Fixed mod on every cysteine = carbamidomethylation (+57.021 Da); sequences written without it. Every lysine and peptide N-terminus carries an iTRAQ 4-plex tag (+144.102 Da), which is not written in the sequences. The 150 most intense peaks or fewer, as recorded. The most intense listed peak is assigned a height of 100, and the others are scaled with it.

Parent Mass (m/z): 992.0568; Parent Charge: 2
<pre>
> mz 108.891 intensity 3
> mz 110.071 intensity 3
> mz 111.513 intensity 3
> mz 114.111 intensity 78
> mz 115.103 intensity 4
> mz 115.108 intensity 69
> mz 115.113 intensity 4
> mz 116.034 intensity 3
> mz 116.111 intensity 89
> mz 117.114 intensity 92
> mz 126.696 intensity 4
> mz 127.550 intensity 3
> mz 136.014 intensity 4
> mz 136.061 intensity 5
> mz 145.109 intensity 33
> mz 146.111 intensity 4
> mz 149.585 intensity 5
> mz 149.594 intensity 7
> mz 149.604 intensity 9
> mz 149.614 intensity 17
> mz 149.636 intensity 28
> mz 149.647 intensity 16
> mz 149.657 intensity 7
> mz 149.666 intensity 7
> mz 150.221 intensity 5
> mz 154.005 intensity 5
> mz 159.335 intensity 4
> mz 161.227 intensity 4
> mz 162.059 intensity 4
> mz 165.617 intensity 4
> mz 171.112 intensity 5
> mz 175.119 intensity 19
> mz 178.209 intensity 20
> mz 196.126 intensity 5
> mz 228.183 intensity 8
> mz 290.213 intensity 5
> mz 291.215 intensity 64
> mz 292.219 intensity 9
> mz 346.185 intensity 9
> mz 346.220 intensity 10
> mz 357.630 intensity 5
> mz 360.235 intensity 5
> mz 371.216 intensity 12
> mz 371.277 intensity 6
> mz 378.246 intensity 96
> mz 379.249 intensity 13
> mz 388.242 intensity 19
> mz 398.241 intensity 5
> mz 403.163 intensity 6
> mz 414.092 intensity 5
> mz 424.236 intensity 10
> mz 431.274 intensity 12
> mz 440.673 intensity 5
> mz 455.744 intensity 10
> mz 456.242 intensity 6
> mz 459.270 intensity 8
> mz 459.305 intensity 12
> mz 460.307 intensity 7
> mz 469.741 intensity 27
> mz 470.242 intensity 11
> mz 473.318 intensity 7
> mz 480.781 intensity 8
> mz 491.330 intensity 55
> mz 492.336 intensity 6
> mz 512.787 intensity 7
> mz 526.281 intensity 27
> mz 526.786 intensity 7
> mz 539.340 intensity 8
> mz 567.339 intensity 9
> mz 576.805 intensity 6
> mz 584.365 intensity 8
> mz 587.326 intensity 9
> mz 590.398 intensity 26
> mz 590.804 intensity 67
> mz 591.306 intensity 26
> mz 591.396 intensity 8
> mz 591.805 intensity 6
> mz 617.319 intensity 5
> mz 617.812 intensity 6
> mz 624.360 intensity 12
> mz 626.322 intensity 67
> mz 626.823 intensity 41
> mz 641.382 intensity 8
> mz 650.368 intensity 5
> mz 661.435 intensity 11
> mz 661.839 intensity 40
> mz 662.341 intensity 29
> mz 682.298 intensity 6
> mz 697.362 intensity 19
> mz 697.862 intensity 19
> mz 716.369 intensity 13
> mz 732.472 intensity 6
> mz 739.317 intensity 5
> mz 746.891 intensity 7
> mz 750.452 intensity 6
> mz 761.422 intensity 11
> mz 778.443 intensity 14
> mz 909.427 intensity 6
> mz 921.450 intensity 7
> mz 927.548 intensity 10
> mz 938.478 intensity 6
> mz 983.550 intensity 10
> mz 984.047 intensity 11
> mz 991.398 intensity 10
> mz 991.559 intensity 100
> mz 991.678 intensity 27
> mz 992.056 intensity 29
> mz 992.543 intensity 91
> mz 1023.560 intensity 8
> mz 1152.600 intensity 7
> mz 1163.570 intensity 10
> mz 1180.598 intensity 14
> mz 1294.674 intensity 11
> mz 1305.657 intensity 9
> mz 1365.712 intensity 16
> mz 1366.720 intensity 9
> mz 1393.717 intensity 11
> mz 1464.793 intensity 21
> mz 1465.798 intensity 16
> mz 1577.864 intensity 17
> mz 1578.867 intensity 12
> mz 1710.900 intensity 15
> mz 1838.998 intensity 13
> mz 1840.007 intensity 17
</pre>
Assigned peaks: 291.215 is y_1; 378.246 is y_2; 491.330 is y_3; 590.398 is y_4; 661.435 is y_5; 732.472 is y_6; 388.242 is b_2; 584.365 is b_4; 641.382 is b_5; 778.443 is b_6; 938.478 is b_7; 526.281 is b_8^2; 1180.598 is b_9; 590.804 is b_9^2; 626.322 is b_10^2; 661.839 is b_11^2; 1393.717 is b_12; 697.362 is b_12^2; 746.891 is b_13^2; 360.235 is y_2-H2O; 473.318 is y_3-H2O; 1577.864 is y_14-H2O; 371.216 is b_2-NH3; 567.339 is b_4-NH3; 624.360 is b_5-NH3; 761.422 is b_6-NH3; 921.450 is b_7-NH3; 1163.570 is b_9-NH3; 617.319 is b_10-H2O^2; 617.812 is b_10-NH3^2; 1305.657 is b_11-NH3; 750.452 is a_6; 1152.600 is a_9; 1365.712 is a_12; 983.550 is precursor-NH3^2; 992.056 is precursor^2; 171.112 is AV internal; 403.163 is CLE internal; 110.071 is imm(H); 145.109 is whole tag; 114.111 is reporter; 115.103 is reporter; 115.108 is reporter; 115.113 is reporter; 116.111 is reporter; 117.114 is reporter; 146.111 is whole tag iso1; 292.219 is y_1 iso1; 379.249 is y_2 iso1; 492.336 is y_3 iso1; 526.786 is b_8^2 iso1; 591.306 is b_9^2 iso1; 591.396 is y_4 iso1; 591.805 is b_9^2 iso2; 626.823 is b_10^2 iso1; 662.341 is b_11^2 iso1; 697.862 is b_12^2 iso1; 984.047 is precursor-NH3^2 iso1; 1366.720 is a_12 iso1; 1578.867 is y_14-H2O iso1
ID: SRPVGHCLEAAAVLSK (prob. 99%)
Mods: only the fixed ones
Elemental formula: C80[13C]6H147N25[15N]2O24S
Backbone bonds with an ion: 13 of 15
Protein's organism: Mus musculus
Observed mass: 1982.099 Da

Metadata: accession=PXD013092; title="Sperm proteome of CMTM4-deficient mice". Derived from Mus musculus. Conditions of this sample: material: sperm; itraq mix: Cmtm4 knockout and wild type. Digestion protease: trypsin. Instrument used: Q Exactive.